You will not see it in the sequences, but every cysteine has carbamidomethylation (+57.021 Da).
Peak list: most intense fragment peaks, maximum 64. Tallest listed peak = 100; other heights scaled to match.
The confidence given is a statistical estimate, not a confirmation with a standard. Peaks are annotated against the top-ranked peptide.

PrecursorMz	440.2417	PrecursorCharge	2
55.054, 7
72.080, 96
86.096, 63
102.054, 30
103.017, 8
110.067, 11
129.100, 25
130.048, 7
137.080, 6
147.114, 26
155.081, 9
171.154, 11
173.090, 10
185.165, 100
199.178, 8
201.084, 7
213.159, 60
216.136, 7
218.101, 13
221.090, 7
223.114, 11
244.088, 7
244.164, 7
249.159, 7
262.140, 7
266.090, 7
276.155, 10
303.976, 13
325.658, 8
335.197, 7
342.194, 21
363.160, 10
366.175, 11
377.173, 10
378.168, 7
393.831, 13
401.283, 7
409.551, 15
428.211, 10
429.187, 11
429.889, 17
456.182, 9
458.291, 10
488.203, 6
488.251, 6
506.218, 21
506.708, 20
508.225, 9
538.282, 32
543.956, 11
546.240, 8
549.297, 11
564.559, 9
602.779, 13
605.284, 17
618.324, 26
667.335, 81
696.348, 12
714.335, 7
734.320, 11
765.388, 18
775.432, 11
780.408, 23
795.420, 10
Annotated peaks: 72.080 imm V | 86.096 imm L/I | 102.054 imm E | 129.100 y(1)-H2O | 147.114 y(1) | 185.165 a(2) | 213.159 b(2) | 276.155 y(2) | 325.658 y(5)-NH3++ | 538.282 y(4) | 667.335 y(5) | 780.408 y(6)
Top hit: VLEVYEK
How sure: probable
Mods: none | Precursor mass error: -6.9 ppm | Cleavages seen: 5 of 6 | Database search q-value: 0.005 | Order not shown by the fragments: V4-Y5

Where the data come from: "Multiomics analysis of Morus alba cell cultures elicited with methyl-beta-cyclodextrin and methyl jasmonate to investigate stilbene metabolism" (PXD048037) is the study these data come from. Origin (species): Morus alba. The sample: material: suspension culture cells; extract: total protein, phenol extraction, tryptic digest; treatment: control (unelicited); time: 24 h. Enzyme used for proteolysis: trypsin. The spectra come from 6550 iFunnel Q-TOF LC/MS, and fragmentation was by CID.